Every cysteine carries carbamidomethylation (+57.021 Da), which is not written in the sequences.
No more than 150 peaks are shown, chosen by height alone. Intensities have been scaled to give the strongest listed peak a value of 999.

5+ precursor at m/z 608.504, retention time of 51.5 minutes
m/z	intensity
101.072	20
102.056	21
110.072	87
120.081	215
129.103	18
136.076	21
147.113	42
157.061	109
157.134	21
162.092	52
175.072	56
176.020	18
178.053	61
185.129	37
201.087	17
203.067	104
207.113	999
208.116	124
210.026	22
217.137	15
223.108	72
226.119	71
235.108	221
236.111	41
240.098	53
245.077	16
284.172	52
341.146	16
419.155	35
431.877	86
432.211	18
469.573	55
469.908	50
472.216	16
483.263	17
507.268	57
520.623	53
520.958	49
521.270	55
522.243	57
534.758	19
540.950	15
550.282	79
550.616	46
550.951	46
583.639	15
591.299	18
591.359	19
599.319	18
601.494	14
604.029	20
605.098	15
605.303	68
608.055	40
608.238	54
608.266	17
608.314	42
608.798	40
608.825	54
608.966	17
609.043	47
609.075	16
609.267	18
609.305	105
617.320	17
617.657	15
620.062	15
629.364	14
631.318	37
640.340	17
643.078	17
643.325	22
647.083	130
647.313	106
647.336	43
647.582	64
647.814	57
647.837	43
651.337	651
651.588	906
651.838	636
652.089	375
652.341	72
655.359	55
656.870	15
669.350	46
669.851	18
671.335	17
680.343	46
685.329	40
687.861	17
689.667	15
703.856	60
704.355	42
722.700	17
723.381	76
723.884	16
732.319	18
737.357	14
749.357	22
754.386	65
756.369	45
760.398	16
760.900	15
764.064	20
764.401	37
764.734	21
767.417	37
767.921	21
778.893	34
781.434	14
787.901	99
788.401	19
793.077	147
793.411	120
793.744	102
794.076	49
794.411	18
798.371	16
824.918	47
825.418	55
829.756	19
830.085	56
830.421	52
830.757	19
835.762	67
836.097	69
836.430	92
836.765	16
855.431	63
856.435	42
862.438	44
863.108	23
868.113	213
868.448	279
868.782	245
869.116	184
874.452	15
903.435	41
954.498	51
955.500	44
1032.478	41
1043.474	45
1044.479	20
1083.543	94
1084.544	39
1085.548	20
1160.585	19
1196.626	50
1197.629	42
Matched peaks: y(3) 2+ 207.113, y(23) 3+ M+1 868.448, y(23) 3+ M+2 868.782, b(2) 235.108, imm. F 120.081, y(23) 3+ 868.113, y(23) 3+ M+3 869.116, y(21) 3+ 793.077, y(21) 3+ M+1 793.411, y(21) 3+ M+2 793.744, y(9) 1083.543, y(22) 3+ M+2 836.430, imm. H 110.072, y(22) 3+ M+1 836.097, y(22) 3+ 835.762, y(6) 754.386, y(7) 855.431, y(11) 2+ 655.359, y(13) 3+ 520.623, y(2) 284.172, y(8) 954.498, y(10) 1196.626, y(21) 3+ M+3 794.076, y(13) 3+ M+1 520.958, y(8) M+1 955.500, y(10) M+1 1197.629, y(1) 147.113, y(7) M+1 856.435, b(2) M+1 236.111, y(9) M+1 1084.544, y(20) 3+ M+1 764.401, b(4)-H2O 419.155, imm. E 102.056, y(20) 3+ M+2 764.734, y(9) M+2 1085.548, y(20) 3+ 764.064, imm. Q 101.072, y(1)-H2O 129.103, y(5) 640.340, y(22) 3+ M+3 836.765, internal DPQ 341.146, precursor-NH3 5+ 605.098, y(6)-NH3 737.357
Hits:
  SFSDPQSSTDRVGDIHILEVTNNLEHK | 99%
Modified residues: none
Elemental formula: C129H204N38O47
Calculated mass: 3037.4741 Da
Cleavages seen: 16 of 26
Measured neutral mass: 3037.484 Da
Order not shown by the fragments: S1-F2, S3-D4, S8-D14, I15-H16, N23-L24

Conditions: The biological source of the sample is Homo sapiens. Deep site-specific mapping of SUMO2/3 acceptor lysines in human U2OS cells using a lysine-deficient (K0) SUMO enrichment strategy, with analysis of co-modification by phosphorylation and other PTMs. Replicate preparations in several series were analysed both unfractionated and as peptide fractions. The sample: strain: U2OS; material: cells; method: Q Exactive HF; fraction: F3. Digested with trypsin. Ions fragmented via HCD.